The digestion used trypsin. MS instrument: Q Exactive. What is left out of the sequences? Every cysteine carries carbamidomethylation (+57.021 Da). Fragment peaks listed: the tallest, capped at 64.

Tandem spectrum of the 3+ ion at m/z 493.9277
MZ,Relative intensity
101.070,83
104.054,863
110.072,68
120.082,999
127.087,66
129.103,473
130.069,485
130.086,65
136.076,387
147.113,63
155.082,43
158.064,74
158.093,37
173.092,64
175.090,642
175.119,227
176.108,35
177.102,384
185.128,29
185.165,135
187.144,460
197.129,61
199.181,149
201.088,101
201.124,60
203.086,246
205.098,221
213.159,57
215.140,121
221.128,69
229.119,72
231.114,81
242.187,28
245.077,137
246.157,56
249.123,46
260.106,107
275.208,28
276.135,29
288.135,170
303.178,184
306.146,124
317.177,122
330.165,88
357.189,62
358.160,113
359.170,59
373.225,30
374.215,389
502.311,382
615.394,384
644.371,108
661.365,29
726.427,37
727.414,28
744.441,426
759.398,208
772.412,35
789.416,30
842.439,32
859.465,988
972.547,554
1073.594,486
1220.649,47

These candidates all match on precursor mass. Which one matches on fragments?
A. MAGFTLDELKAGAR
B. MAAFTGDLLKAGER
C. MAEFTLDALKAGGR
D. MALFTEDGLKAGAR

A. Matched b and y ion counts: 12 for A, 2 for B, 2 for C and 7 for D.

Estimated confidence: 99%
Labelled peaks:
m/z 175.119: y1
m/z 246.157: y2
m/z 303.178: y3
m/z 374.215: y4
m/z 502.311: y5
m/z 615.394: y6
m/z 744.441: y7
m/z 859.465: y8
m/z 972.547: y9
m/z 1073.594: y10
m/z 203.086: b2
m/z 260.106: b3
m/z 158.093: y1-17
m/z 357.189: y4-17
m/z 726.427: y7-18
m/z 727.414: y7-17
m/z 842.439: y8-17
m/z 175.090: a2
m/z 177.102: internal GF-28
m/z 187.144: internal TL-28
m/z 197.129: internal TL-18
m/z 201.124: internal LD-28
m/z 205.098: internal GF
m/z 215.140: internal TL
m/z 221.128: internal FT-28
m/z 229.119: internal LD
m/z 231.114: internal FT-18
m/z 242.187: internal LK
m/z 245.077: internal DE
m/z 249.123: internal FT
m/z 276.135: internal AGF
m/z 288.135: internal GFT-18
m/z 306.146: internal GFT
m/z 330.165: internal TLD
m/z 358.160: internal LDE
m/z 104.054: imm M
m/z 120.082: imm F